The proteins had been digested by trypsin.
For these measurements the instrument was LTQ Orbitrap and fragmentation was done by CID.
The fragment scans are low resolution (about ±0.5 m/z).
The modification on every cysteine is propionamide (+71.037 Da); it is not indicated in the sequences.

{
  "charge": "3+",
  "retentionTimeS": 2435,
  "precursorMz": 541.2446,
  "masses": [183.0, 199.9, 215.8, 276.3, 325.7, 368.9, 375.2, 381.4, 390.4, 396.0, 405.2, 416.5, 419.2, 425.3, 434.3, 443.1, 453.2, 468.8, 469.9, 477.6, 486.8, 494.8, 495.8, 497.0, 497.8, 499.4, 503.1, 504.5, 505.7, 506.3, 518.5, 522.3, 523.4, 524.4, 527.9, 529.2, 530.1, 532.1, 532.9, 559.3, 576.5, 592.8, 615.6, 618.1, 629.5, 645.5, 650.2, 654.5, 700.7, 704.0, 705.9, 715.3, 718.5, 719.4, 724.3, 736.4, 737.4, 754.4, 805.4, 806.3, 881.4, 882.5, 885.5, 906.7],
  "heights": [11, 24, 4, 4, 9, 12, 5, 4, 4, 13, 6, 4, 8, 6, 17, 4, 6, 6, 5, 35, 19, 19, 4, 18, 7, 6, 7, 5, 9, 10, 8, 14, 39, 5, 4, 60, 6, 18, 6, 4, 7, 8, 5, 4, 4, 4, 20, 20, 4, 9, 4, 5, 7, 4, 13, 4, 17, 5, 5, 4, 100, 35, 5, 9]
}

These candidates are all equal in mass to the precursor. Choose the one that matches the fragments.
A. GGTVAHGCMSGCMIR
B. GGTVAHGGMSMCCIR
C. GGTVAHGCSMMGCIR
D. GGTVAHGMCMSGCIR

A. b and y ions with a match: 16 for A, 6 for B, 10 for C and 10 for D.

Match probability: 0.90
Assigned peaks: y3 (419.2) | y5 (650.2) | y5++ (325.7) | y6 (737.4) | y11++ (654.5) | y12++ (704.0) | b6 (523.4) | b9 (885.5) | b10++ (486.8) | b14++ (724.3) | b8-H2O++ (368.9) | b9-H2O++ (434.3) | b10-H2O++ (477.6) | b11-H2O++ or b6-NH3 (506.3) | b6 M+1 (524.4)